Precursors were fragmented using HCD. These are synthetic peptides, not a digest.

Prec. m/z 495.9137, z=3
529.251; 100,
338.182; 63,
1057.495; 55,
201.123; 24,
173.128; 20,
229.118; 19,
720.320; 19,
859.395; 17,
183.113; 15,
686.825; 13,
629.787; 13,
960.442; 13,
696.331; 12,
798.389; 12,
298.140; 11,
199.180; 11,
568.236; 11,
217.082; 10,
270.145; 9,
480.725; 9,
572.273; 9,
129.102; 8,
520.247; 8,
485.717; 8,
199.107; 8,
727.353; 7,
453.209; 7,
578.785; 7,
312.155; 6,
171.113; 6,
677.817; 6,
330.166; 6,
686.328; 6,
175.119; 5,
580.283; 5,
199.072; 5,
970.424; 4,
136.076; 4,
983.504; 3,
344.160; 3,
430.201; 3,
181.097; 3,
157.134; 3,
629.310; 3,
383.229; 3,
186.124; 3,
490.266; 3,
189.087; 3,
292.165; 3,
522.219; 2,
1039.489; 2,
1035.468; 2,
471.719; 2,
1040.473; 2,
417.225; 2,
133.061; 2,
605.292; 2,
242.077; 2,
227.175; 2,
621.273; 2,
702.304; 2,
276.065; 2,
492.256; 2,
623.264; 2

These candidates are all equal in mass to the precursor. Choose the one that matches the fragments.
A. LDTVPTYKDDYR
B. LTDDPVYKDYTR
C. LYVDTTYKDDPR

A fits best.

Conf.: 99%
Labelled peaks: {"y1": 175.119, "y2": 338.182, "y3": 453.209, "y4": 568.236, "y5": 696.331, "y6": 859.395, "y6²⁺": 430.201, "y7": 960.442, "y7²⁺": 480.725, "y8": 1057.495, "y8²⁺": 529.251, "y9²⁺": 578.785, "y10²⁺": 629.310, "y11²⁺": 686.825, "b2": 229.118, "b3": 330.166, "y7-H2O²⁺": 471.719, "y8-H2O": 1039.489, "y8-NH3": 1040.473, "y8-H2O²⁺": 520.247, "y11-H2O²⁺": 677.817, "b3-H2O": 312.155, "a2": 201.123, "int(PT-CO)": 171.113, "int(PT-H2O)": 181.097, "int(DT-CO)": 189.087, "int(DT-H2O)": 199.072, "int(PT)": 199.107, "int(DT)": 217.082, "int(YK)": 292.165, "int(PTYK)": 490.266, "int(YKDD)": 522.219, "int(PTYKD)": 605.292, "int(PTYKDD)": 720.320, "imm Y": 136.076}